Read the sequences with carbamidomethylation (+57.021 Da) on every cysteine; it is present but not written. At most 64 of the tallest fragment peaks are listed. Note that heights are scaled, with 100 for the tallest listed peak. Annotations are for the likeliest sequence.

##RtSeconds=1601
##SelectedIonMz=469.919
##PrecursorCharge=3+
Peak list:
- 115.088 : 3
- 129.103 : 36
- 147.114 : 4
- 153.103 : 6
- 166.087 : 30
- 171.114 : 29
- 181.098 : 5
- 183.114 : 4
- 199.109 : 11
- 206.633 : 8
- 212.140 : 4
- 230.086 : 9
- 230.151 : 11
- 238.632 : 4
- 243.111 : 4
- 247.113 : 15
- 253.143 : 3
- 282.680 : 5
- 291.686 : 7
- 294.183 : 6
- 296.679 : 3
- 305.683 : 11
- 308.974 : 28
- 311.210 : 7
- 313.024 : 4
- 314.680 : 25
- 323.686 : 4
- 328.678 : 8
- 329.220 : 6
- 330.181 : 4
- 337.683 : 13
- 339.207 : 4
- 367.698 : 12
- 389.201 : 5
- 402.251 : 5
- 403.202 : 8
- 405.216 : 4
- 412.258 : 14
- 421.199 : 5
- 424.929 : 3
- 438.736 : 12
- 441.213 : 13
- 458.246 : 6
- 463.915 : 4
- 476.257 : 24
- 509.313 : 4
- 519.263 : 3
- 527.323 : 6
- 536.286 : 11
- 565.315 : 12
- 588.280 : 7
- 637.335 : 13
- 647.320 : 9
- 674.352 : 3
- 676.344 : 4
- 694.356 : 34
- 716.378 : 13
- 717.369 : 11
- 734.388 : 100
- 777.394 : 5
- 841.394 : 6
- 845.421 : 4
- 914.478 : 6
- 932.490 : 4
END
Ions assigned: 147.114 (y1+), 294.183 (y2+), 536.286 (y4+), 637.335 (y5+), 734.388 (y6+), 367.698 (y6++), 932.490 (y8+), 230.151 (b2+), 329.220 (b3+), 476.257 (b4+), 238.632 (b4++), 674.352 (b6+), 337.683 (b6++), 129.103 (y1-H2O+), 405.216 (y3-NH3+), 519.263 (y4-NH3+), 716.378 (y6-H2O+), 914.478 (y8-H2O+), 212.140 (b2-H2O+), 311.210 (b3-H2O+), 412.258 (b4-CH4SO+), 458.246 (b4-H2O+), 509.313 (b5-CH4SO+), 328.678 (b6-H2O++), 463.915 (prec-H2O+++), 171.114 (internal PT-CO), 181.098 (internal PT-H2O), 199.109 (internal PT), 243.111 (internal NQ), 247.113 (internal VM[Oxidation]), 441.213 (internal PTNQ), 588.280 (internal PTNQF)
Candidate: TKVM[Oxidation]PTPTNQFK (confident, 99%)
Modifications: oxidation on M4
Formula: C62H102N16O19S
Explained intensity: 59%
Organism: Homo sapiens
Measured neutral mass: 1406.735 Da
Order not fixed by the main ion series: T1-K2, P5-T6, N9-Q10

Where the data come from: Material from Homo sapiens was analysed. The peptides result from digestion with trypsin. MS2 fragmentation method: HCD.